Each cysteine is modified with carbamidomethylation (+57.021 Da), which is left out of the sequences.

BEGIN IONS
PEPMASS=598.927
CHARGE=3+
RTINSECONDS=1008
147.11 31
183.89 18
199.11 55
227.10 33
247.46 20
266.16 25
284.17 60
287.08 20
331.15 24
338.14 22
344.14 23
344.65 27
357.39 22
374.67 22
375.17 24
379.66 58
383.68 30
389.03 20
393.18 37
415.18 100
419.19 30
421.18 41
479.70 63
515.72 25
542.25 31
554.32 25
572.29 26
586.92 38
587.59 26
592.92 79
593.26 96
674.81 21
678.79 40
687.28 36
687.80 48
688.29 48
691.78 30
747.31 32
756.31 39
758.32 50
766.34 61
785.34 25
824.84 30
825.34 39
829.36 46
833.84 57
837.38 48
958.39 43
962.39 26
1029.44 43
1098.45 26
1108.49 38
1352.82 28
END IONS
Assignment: (+26)-EAGHHEAAEASHEEHK (0.90)
Backbone bonds with an ion: 11 of 15
Observed mass: 1793.759 Da
Peak labels: 147.11 y1 | 199.11 a2 | 227.10 b2 | 266.16 y2-H2O | 284.17 y2 | 331.15 y5-H2O++ | 338.14 internal HEA | 344.14 b6++ | 374.67 y6-H2O++ | 379.66 b7++ | 383.68 y6++ | 393.18 a4 | 415.18 b8++ | 419.19 y7++ | 421.18 b4 | 479.70 b9++ | 542.25 y4 | 592.92 parent-H2O+++ | 593.26 parent-H2O+++ isotope | 678.79 y12-H2O++ | 687.28 b6 | 687.80 y12++ | 691.78 b13++ | 747.31 b14-H2O++ | 756.31 b14++ | 758.32 b7 | 766.34 y6 | 824.84 b15++ | 825.34 b15++ isotope | 829.36 b8 | 837.38 y7 | 958.39 b9 | 1029.44 b10 | 1098.45 b11-H2O | 1108.49 y10

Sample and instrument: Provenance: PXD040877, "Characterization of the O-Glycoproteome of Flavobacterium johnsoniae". organism=Flavobacterium johnsoniae UW101. The sample: strain: UW101; material: soluble fraction; extract: SDS-PAGE gel bands, trypsin digest. Peptides were generated by digestion with trypsin. Recorded on Orbitrap Fusion Lumos.